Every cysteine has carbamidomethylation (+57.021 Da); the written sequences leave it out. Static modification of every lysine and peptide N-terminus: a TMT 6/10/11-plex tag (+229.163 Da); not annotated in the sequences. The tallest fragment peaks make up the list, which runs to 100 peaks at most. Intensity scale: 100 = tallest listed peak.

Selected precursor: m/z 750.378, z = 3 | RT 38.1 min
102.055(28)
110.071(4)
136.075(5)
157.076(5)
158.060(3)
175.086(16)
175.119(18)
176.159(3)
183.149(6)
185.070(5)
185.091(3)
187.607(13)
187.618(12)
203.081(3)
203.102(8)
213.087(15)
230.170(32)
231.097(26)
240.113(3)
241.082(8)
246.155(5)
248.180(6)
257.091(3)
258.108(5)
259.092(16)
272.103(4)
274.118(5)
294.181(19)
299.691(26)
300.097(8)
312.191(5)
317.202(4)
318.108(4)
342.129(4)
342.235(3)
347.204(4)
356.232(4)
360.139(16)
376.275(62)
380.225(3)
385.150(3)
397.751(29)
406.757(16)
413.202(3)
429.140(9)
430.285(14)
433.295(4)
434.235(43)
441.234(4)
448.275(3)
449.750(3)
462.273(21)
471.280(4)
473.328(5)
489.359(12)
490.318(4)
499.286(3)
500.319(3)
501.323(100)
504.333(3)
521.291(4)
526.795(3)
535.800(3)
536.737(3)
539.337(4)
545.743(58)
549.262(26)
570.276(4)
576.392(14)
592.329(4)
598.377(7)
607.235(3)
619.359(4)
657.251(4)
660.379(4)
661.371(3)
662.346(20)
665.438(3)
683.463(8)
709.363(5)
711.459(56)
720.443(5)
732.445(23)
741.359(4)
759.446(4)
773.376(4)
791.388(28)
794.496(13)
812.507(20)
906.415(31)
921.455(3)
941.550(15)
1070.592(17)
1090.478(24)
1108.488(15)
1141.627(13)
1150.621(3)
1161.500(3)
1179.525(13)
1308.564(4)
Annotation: 175.119: y1 +R, 246.155: y2 +A, 347.204: y3 +T, 434.235: y4 +S, 549.262: y5 +D, 662.346: y6 +I, 791.388: y7 +E, 906.415: y8 +D, 1108.488: y9 +W(+15.99), 1179.525: y10 +A, 1308.564: y11 +E, 317.202: b1 +S, 430.285: b2 +L, 501.323: b3 +A, 598.377: b4 +P, 711.459: b5 +I, 812.507: b6 +T, 941.550: b7 +E, 1070.592: b8 +E, 1141.627: b9 +A, 773.376: y7-H2O, 1090.478: y9-H2O, 545.743: y9-H2O^2, 794.496: b6-H2O, 473.328: a3, 683.463: a5, 203.102: int(TE-CO), 213.087: int(TE-H2O), 231.097: int(TE), 241.082: int(EE-H2O), 259.092: int(EE), 274.118: int(AW(+15.99)), 294.181: int(PIT-H2O), 312.191: int(PIT), 318.108: int(W(+15.99)D), 342.129: int(TEE-H2O), 360.139: int(TEE), 441.234: int(PITE), 570.276: int(PITEE), 102.055: imm(E), 230.170: tag ion
Peptide matches:
#1 SLAPITEEAW(+15.99)DEIDSTAR (0.90)
Modified residues: oxidation on W10 | Calculated monoisotopic mass: 2248.1062 Da | Share of listed intensity explained: 64% | Cleavages seen: 17 of 17 | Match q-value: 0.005 | Protein match: Bacteriocin (DQK91_03030, A0A6P1ZMJ8) | Taxon: Oceanidesulfovibrio marinus | Neutral mass: 2248.112 Da | Order not shown by the fragments: none

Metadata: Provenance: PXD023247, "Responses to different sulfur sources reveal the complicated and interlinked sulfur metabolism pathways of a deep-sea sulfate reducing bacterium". The sample was obtained from Oceanidesulfovibrio marinus. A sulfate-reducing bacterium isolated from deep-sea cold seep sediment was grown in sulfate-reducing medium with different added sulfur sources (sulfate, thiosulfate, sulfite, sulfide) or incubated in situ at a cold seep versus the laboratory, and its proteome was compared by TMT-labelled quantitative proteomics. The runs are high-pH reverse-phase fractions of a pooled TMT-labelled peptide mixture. Sample conditions: run type: fraction series; strain: CS1; material: cells. The digest was prepared with trypsin. Tandem mass spectra were obtained on Q Exactive Plus by means of HCD fragmentation.